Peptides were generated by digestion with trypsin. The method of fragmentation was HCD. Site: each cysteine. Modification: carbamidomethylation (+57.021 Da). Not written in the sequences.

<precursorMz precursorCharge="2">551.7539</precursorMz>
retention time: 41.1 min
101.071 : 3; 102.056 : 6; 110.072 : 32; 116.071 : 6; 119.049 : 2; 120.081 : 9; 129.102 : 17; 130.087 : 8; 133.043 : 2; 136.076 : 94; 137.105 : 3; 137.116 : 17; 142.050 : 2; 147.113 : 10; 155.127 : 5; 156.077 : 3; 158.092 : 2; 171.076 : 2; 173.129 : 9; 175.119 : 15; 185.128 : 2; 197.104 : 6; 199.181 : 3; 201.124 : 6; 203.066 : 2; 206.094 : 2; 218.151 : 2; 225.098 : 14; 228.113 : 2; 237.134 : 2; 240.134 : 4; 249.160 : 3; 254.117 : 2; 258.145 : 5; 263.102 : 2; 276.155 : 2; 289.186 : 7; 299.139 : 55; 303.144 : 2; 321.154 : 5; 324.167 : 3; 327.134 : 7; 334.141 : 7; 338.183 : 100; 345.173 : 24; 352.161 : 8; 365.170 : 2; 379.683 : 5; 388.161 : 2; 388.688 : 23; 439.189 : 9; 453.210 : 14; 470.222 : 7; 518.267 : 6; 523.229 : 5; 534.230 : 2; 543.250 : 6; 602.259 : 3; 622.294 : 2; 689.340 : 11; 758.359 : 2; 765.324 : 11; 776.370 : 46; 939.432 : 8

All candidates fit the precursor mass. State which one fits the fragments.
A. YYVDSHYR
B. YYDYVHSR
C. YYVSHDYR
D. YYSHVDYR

The answer is D.

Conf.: confident, 99%
Fragment annotation: immonium H 110.072, immonium Y 136.076, y1-NH3 158.092, y1 175.119, internal SH-CO 197.104, internal SH 225.098, internal HV 237.134, a2 299.139, y2-NH3 321.154, internal SHV 324.167, b2 327.134, y2 338.183, y5++ 345.173, internal HVD 352.161, y6-H2O++ 379.683, internal YSH 388.161, y6++ 388.688, y3 453.210, y7++ 470.222, y5 689.340, y6-H2O 758.359, b6 765.324, y6 776.370, y7 939.432